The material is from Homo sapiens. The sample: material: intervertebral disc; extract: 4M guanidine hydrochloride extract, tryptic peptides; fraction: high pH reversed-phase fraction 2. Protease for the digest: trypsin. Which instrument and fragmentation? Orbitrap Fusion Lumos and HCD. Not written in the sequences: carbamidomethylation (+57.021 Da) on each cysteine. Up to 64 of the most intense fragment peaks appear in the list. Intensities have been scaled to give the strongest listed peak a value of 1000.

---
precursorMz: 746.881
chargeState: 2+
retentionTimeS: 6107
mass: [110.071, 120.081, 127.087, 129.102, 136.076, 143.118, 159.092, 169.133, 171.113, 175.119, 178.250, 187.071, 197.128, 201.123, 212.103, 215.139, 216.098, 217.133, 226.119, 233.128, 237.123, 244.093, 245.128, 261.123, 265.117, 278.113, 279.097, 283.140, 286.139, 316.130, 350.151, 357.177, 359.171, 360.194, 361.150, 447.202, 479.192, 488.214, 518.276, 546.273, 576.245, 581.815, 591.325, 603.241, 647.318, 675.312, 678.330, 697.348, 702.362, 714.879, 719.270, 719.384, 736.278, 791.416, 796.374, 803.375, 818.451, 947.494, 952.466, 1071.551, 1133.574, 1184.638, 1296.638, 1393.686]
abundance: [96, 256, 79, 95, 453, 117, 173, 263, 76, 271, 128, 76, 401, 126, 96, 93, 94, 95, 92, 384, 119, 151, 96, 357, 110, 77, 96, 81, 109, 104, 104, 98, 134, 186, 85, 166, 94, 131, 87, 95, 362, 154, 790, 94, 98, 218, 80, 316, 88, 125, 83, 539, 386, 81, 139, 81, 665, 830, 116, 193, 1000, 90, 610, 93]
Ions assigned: 175.12 y1 +R; 591.33 y5; 719.38 y6 +Q; 818.45 y7 +V; 947.49 y8 +E; 1133.57 y9 +W; 1296.64 y10 +Y; 1393.69 y11 +P; 697.35 y11++; 197.13 b2 +VP; 360.19 b3 +Y; 546.27 b4 +W; 675.31 b5 +E; 702.36 y6-NH3; 169.13 a2; 518.28 a4; 647.32 a5; 226.12 int. QP; 233.13 int. PY-CO; 261.12 int. PY; 316.13 int. WE; 350.15 int. YW; 357.18 int. EVQ; 447.20 int. PYW; 479.19 int. YWE; 576.25 int. PYWE; 803.38 int. PYWEVQ; 120.08 imm(F); 136.08 imm(Y); 159.09 imm(W)
Best hit: VPYWEVQPATFR
Match probability: 0.99
Lower-ranked matches: none
Mods: none
Matched intensity: 70%
Bond coverage: 8 of 11
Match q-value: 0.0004
Protein: Biglycan (BGN, P21810)
Residues: 342-353
Precursor neutral mass: 1491.747 Da